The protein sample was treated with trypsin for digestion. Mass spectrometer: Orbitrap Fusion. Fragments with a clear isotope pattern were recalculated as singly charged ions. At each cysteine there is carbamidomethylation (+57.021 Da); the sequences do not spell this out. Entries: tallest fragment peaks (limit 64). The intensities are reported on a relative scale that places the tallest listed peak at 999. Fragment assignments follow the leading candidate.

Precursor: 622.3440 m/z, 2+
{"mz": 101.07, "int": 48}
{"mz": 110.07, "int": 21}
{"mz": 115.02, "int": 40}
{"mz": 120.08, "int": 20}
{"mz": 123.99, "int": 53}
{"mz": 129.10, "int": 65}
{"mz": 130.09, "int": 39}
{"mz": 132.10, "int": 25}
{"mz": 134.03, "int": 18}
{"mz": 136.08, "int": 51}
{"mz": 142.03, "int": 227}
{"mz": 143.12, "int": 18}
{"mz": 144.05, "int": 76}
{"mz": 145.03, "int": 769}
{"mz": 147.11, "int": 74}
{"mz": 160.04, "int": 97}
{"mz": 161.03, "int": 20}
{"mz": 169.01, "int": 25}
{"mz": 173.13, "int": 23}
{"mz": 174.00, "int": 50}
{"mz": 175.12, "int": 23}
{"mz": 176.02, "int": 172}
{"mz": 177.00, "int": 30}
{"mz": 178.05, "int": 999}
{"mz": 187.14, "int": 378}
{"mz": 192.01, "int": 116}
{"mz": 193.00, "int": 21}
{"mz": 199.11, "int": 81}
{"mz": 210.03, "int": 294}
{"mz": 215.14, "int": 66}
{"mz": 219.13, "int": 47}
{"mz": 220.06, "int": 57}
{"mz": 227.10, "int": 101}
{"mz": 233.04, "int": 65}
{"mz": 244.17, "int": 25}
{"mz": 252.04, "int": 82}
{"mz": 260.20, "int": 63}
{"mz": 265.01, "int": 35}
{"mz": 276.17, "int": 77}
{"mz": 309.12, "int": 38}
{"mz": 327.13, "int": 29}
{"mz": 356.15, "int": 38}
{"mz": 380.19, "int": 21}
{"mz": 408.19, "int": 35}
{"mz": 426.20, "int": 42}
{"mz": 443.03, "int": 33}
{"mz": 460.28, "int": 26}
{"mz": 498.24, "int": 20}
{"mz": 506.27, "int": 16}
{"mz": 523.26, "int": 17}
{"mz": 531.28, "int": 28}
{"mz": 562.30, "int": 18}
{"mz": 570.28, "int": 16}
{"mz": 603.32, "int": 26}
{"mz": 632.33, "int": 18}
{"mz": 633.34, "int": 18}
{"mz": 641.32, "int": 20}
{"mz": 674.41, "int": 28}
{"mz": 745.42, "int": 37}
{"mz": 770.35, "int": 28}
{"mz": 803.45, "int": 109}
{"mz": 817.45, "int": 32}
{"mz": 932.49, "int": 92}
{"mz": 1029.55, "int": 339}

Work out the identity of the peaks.
- 147.11: y(1)+ +K
- 260.20: y(2)+ +I
- 460.28: y(4)+ +AE
- 674.41: y(6)+ +TL
- 803.45: y(7)+ +E
- 932.49: y(8)+ +E
- 1029.55: y(9)+ +P
- 215.14: b(2)+ +TL
- 570.28: b(5)+ +PEE
- 129.10: y(1)-H2O+
- 130.09: y(1)-NH3+
- 506.27: y(9)-H2O++
- 187.14: a(2)+
- 356.15: internal PEE
- 641.32: internal PEETLA

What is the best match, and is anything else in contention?
TLPEETLAEIK [near certain]

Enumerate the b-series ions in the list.
b2 and b5.

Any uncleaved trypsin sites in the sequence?
It has none.

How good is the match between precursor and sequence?
m/z calculated: 622.3426. Resulting error: +2.2 ppm.

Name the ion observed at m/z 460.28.
What appears at m/z 460.28 is y(4)+, namely the last 4 residues (AEIK), charge 1+.